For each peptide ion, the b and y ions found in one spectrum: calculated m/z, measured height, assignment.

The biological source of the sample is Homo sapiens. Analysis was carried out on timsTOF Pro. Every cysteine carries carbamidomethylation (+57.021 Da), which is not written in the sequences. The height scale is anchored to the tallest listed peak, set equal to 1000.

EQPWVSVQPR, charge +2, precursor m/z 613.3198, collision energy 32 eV
685.399		1000 [y6]
968.531		642 [y8]
586.331		421 [y5]
400.230		212 [y3]
355.161		176 [b3]
871.478		167 [y7]
499.299		152 [y4]
272.172		146 [y2]

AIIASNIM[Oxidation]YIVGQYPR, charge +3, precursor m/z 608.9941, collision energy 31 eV
620.315		1000 [y5]
719.383		704 [y6]
360.195		616 [y6++]
832.468		592 [y7]
272.172		504 [y2]
570.325		464 [b6]
298.213		416 [b3]
995.531		376 [y8]
683.409		360 [b7]
1255.650		360 [y10]
456.282		320 [b5]
830.444		232 [b8]
563.294		224 [y4]
993.507		208 [b9]
435.235		192 [y3]
1142.566		96 [y9]
369.250		88 [b4]

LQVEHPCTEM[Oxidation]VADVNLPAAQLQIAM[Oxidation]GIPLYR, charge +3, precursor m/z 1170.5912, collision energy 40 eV
548.319		1000 [y4]
1010.977		570 [b18++]
745.413		466 [y13++]
661.403		404 [y5]
718.425		378 [y6]
829.458		378 [y15++]
1177.640		321 [y10]
926.932		316 [b16++]
865.460		233 [y7]
1110.525		233 [b20++]
1290.724		233 [y11]
1481.727		233 [b27++]
645.866		223 [y11++]
1167.067		187 [b21++]
936.497		176 [y8]
1049.581		171 [y9]
886.000		140 [y16++]
1046.495		124 [b19++]
1418.782		124 [y12]
1287.638		114 [b23++]
870.390		109 [b15++]
1340.597		104 [b11]
1323.685		67 [y24++]
1625.730		62 [b14]

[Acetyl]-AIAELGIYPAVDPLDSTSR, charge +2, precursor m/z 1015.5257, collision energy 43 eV
540.303		1000 [b5]
597.324		982 [b6]
427.219		965 [b4]
450.231		895 [y4]
710.408		860 [b7]
565.258		790 [y5]
873.472		754 [b8]
227.139		719 [b2]
1320.643		614 [y12]
775.394		404 [y7]
1157.580		404 [y11]
1060.527		175 [y10]
1433.727		175 [y13]

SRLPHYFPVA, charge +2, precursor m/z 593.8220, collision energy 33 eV
591.336		1000 [b5]
754.399		437 [b6]
901.468		290 [b7]
286.176		252 [y3]
433.245		174 [y4]
830.420		174 [y7]
357.224		143 [b3]
454.277		143 [b4]
596.308		129 [y5]
733.367		98 [y6]
244.140		49 [b2]

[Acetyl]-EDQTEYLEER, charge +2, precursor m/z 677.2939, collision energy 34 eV
546.288		1000 [y4]
709.352		959 [y5]
433.204		670 [y3]
939.442		563 [y7]
838.394		528 [y6]
304.162		296 [y2]
1067.500		286 [y8]
1182.527		226 [y9]
808.300		223 [b6]
415.146		220 [b3]
287.087		217 [b2]
645.236		217 [b5]
516.194		186 [b4]
1050.426		66 [b8]

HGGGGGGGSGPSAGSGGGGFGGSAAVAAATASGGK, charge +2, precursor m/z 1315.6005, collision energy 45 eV
520.273		1000 [y6]
1194.488		845 [b17]
832.452		803 [y10]
936.392		394 [b13]
733.384		366 [y9]
591.310		338 [y7]

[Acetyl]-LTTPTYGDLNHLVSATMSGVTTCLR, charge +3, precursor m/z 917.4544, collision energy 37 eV
650.329		1000 [y5]
549.281		730 [y4]
684.843		724 [b12++]
1016.501		717 [y19++]
1197.083		684 [y22++]
628.301		658 [b11++]
257.150		631 [b2]
598.792		572 [y11++]
1101.541		553 [b21++]
1283.608		520 [y12]
893.451		500 [y8]
1098.033		500 [y20++]
563.273		467 [y10++]
806.419		460 [y7]
719.361		447 [b6]
749.397		428 [y6]
1382.677		421 [y13]
358.197		408 [b3]
777.894		408 [b14++]
1247.607		408 [y23++]
1148.557		395 [y21++]
873.935		382 [y16++]
816.913		368 [y15++]
1125.539		349 [y10]
734.378		342 [b13++]
813.412		329 [b15++]
863.936		329 [b16++]
929.456		329 [b17++]
1051.017		329 [b20++]
642.308		290 [y12++]
1001.483		283 [b19++]
1004.494		191 [b9]
1024.491		191 [y9]
972.972		164 [b18++]
1298.131		164 [y24++]
1196.576		79 [y11]
556.298		72 [b5]
448.234		66 [y3]